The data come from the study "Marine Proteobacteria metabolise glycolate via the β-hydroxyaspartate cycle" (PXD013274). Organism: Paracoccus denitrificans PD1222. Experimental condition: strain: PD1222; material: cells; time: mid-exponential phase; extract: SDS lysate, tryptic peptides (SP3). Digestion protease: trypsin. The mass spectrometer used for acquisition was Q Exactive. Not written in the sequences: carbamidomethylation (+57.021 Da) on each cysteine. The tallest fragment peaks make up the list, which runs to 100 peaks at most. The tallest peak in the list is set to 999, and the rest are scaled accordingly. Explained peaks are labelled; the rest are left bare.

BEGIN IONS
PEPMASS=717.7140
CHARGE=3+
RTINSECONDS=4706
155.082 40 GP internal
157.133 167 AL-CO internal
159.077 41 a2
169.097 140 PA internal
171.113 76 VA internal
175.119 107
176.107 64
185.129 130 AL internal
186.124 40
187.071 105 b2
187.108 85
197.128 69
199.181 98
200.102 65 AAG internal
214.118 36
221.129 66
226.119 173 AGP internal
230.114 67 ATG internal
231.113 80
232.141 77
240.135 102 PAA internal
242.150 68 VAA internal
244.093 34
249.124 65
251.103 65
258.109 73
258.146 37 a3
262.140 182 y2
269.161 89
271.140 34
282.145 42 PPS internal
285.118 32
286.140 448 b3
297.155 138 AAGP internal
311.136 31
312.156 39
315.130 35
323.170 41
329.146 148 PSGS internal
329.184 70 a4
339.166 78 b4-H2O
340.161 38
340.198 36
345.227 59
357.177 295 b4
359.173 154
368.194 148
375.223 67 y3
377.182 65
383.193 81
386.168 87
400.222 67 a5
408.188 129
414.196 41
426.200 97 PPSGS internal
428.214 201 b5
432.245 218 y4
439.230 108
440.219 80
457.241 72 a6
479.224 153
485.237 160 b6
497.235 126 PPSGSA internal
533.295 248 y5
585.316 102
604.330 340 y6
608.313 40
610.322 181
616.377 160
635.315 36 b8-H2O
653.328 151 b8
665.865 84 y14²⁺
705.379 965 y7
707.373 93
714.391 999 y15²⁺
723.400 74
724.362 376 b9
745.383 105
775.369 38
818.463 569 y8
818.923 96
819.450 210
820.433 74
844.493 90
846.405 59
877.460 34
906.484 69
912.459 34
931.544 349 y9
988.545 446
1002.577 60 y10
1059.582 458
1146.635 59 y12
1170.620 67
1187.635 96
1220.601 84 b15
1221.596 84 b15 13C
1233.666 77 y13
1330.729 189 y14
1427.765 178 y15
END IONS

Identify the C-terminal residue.
K, that is, lysine.

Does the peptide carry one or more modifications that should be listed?
No modifications to list.

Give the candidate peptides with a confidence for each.
ADVAAGPAAPPSGSALITATGLDK (99%)

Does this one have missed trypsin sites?
Count: 0.